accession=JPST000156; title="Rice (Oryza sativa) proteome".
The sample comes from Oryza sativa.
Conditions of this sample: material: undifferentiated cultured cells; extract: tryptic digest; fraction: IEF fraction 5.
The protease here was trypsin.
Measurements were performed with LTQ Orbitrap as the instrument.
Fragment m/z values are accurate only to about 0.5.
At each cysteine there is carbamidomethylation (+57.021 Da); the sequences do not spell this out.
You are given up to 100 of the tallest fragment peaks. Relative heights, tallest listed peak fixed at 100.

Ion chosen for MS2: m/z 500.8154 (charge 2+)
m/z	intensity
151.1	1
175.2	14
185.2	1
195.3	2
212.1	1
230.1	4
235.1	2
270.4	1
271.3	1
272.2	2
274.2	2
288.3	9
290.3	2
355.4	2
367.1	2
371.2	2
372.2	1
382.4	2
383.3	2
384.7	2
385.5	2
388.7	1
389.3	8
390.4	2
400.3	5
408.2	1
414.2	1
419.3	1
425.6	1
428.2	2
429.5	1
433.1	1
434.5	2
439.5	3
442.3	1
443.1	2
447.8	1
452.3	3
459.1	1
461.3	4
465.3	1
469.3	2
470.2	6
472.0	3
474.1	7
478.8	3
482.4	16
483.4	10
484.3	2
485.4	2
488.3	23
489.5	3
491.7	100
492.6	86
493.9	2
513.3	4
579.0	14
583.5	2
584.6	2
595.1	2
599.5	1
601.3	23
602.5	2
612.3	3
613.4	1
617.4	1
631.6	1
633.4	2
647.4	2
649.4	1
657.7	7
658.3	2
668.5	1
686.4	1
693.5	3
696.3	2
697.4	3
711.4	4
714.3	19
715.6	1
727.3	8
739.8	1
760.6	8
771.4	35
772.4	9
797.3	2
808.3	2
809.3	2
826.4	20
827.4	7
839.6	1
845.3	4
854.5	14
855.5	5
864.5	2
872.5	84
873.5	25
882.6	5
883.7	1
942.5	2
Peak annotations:
175.2: y(1) +R
389.3: y(3) +VD
488.3: y(4) +V
601.3: y(5) +I
714.3: y(6) +L
771.4: y(7) +G
872.5: y(8) +T
230.1: b(2) +KT
400.3: b(4) +GL
513.3: b(5) +I
612.3: b(6) +V
711.4: b(7) +V
826.4: b(8) +D
371.2: y(3)-18
470.2: y(4)-18
696.3: y(6)-18
697.4: y(6)-17
854.5: y(8)-18
383.3: b(4)-17
693.5: b(7)-18
808.3: b(8)-18
491.7: prec-18(2+)
390.4: y(3) M+1
489.5: y(4) M+1
602.5: y(5) M+1
613.4: b(6) M+1
772.4: y(7) M+1
827.4: b(8) M+1
873.5: y(8) M+1
Proposed sequence: KTGLIVVDR
Reliability: near certain
Chemical formula: C44H81N13O13
Theoretical neutral mass: 999.6077 Da
Bond coverage: 8 of 8
Source protein: Soluble inorganic pyrophosphatase (Os05g0114000, Q75L10)
Location: 72-80
Precursor neutral mass: 999.616 Da
Residues whose order the peaks leave open: none